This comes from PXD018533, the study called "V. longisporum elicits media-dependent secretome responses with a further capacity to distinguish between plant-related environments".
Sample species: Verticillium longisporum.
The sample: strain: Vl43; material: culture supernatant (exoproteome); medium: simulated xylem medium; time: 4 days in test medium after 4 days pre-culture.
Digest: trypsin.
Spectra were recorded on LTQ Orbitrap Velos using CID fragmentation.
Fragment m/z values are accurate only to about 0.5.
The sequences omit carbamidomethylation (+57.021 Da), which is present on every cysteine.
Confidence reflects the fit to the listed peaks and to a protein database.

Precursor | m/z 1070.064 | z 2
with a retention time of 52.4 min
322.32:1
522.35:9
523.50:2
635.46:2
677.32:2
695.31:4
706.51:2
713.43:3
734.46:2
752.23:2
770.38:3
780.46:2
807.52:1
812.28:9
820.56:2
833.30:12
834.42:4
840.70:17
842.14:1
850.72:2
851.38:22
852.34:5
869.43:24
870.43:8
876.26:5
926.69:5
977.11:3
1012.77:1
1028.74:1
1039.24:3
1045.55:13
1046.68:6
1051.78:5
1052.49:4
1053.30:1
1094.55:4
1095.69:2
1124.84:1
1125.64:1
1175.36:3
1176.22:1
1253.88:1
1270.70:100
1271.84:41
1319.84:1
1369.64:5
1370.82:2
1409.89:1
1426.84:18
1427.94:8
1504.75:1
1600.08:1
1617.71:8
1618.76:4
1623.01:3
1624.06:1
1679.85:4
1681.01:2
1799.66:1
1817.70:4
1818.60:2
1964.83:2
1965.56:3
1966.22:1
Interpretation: DATTAGPVGVPQPQNAISIFR (firm)
PTMs: none; Molecular formula: C94H151N27O30; Calculated mass: 2138.1120 Da; Share of listed intensity explained: 84%; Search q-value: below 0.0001; Order not shown by the fragments: D1-A2, P7-V8, P11-Q12, P13-Q14, S18-R21
Peak labels:
y4: 522.35
y4 isotope: 523.50
y5: 635.46
b8-H2O: 695.31
y6: 706.51
b8: 713.43
b9: 770.38
y15^2: 812.28
y7: 820.56
y16^2: 840.70
b10-H2O: 851.38
b10-H2O isotope: 852.34
b10: 869.43
b10 isotope: 870.43
y17^2: 876.26
y18^2: 926.69
y19^2: 977.11
y9: 1045.55
y9 isotope: 1046.68
b12: 1094.55
b12 isotope: 1095.69
y11: 1270.70
y11 isotope: 1271.84
y12: 1369.64
y12 isotope: 1370.82
y13: 1426.84
y13 isotope: 1427.94
b16: 1504.75
b17: 1617.71
b17 isotope: 1618.76
y15: 1623.01
y15 isotope: 1624.06
y16: 1679.85
y16 isotope: 1681.01